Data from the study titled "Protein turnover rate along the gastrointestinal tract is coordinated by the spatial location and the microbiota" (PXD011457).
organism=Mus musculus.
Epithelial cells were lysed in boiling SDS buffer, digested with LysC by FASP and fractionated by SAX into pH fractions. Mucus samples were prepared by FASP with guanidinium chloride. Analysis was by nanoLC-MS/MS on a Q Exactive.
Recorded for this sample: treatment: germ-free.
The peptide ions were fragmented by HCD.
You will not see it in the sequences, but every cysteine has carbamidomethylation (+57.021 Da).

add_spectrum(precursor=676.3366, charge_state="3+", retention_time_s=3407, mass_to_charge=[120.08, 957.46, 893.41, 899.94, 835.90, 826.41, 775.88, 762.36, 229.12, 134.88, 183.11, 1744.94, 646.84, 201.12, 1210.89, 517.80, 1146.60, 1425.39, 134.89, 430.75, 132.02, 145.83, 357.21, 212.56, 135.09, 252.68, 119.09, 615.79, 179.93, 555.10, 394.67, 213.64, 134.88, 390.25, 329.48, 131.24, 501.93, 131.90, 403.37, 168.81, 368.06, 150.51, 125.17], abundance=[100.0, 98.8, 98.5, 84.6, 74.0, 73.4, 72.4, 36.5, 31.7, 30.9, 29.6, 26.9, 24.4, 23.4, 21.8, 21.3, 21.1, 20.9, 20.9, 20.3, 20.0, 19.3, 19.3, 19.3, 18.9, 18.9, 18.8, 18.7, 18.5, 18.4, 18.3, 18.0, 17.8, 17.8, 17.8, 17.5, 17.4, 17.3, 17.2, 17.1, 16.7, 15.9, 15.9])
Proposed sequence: LDFTEEEELLSRRMMK 0.90
Mods: none
Elemental formula: C86H143N23O29S2
Precursor mass error: +0.8 ppm
Intensity explained: 41%
Source protein: Acylcarnitine hydrolase (Ces2c, Q91WG0)
Organism: Mus musculus
Interpreted peaks: 517.80 = y8 2+, 646.84 = y10 2+, 775.88 = y12 2+, 826.41 = y13 2+, 899.94 = y14 2+, 957.46 = y15 2+, 229.12 = b2, 1146.60 = y9-NH3, 201.12 = a2, 120.08 = imm. F